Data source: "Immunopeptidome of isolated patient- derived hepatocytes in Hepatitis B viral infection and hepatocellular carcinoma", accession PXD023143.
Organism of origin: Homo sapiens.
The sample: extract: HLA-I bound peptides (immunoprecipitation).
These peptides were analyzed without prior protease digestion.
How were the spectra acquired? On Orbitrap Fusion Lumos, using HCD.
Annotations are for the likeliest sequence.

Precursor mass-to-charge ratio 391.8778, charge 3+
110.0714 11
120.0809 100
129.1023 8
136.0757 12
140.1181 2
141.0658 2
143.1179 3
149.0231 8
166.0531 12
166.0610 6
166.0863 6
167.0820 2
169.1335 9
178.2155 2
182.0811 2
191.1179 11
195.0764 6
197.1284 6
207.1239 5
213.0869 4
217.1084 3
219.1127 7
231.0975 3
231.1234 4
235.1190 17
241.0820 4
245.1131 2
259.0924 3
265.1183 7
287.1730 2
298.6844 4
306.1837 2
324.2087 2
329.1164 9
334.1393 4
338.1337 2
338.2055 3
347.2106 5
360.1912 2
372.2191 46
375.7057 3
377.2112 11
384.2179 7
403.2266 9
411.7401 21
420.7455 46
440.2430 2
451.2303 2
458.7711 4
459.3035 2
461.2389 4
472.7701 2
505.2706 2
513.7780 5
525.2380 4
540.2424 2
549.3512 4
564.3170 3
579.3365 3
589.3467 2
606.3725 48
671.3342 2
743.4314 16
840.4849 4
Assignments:
y1 +F 166.0863
y4 +KRV 549.3512
y5 +G 606.3725
y6 +H 743.4314
y6^2+ 372.2191
y7 +P 840.4849
y7^2+ 420.7455
y9^2+ +AD 513.7780
b2 +FA 219.1127
b3 +D 334.1393
y5-NH3 589.3467
a2 191.1179
internal-PH-CO 207.1239
internal-DP 213.0869
internal-PH 235.1190
imm(H) 110.0714
imm(F) 120.0809
Call: FADPHGKRVF
Probability: 0.99
Other contenders: none
Modified residues: none
Formula: C55H80N16O13
Calculated mass: 1172.6091 Da
Mass error: +2.1 ppm
Matched intensity: 60%
Backbone bonds with an ion: 7 of 9
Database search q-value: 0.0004
From protein: CLIP-associating protein 2 (CLASP2, O75122)
Taxon: Homo sapiens
Stretches of unproven order: K7-V9